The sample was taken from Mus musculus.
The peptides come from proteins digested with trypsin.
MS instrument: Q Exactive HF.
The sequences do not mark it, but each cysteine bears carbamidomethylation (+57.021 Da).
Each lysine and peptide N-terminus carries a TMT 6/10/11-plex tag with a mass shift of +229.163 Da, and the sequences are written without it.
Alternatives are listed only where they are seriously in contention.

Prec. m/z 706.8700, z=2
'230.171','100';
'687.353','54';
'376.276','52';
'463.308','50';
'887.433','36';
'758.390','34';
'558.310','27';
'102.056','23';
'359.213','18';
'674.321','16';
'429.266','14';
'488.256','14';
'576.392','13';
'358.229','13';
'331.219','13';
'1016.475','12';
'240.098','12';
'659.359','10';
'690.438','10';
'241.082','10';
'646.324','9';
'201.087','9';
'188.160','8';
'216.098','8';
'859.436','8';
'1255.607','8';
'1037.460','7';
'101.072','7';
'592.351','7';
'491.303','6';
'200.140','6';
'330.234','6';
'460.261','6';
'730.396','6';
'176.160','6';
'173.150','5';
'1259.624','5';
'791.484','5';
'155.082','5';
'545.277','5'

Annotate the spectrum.
imm. E = 102.06 | whole tag = 230.17 | a1+ = 331.22 | b1+ = 359.21 | y1+ = 376.28 | a2+ = 460.26 | b2+ = 488.26 | y2+ = 491.30 | b3+ = 545.28 | y3+ = 592.35 | a4+ = 646.32 | b4+ = 674.32 | b7+ = 1037.46

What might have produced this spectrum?
1) EEGEFTDK: almost certain
Likely also present: QAEEAEEQANTNLSK (3+, m/z 707.37): b2+ = 429.27 | y2+ = 463.31 | b3+ = 558.31 | y3+ = 576.39 | b4+ = 687.35 | y4+ = 690.44 | b5+ = 758.39 | y5+ = 791.48 | b6+ = 887.43 | b7+ = 1016.48